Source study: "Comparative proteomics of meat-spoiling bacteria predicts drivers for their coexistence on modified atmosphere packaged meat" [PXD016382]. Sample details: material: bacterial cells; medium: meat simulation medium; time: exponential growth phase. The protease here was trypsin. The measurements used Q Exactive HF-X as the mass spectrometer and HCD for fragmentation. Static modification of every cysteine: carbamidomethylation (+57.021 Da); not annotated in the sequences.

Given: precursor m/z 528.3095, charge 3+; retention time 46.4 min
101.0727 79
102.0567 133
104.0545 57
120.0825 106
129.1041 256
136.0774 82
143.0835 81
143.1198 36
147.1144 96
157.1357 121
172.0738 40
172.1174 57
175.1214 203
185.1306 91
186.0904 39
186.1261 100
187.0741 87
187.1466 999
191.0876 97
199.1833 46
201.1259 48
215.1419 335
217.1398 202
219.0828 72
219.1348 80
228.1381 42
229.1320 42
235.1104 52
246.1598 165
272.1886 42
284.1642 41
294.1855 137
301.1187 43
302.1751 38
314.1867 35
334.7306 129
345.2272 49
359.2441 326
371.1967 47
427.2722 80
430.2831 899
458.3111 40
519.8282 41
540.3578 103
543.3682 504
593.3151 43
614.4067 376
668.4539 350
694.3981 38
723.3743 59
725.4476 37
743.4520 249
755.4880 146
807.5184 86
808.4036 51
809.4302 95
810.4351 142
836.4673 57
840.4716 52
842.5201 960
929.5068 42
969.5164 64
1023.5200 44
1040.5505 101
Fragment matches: y1 (175.1214) | y2 (246.1598) | y3 (359.2441) | y4 (430.2831) | y5 (543.3682) | y5 2+ (272.1886) | y6 (614.4067) | y7 (743.4520) | b2 (186.1261) | b3 (314.1867) | b4 (427.2722) | b5 (540.3578) | b8 (840.4716) | b9 (969.5164) | b10 (1040.5505) | y2-NH3 (229.1320) | y7-H2O (725.4476) | b7-NH3 (694.3981) | b10-NH3 (1023.5200) | internal-NGE (301.1187) | imm. Q (101.0727) | imm. E (102.0567)
Possible sequences:
1) GKQLLNGEEALALAR | firm
Mods: none | Formula: C68H119N21O22 | Error: +14.4 ppm | Bond coverage: 11 of 14 | Residues the ladder does not order: G1-K2, N6-E8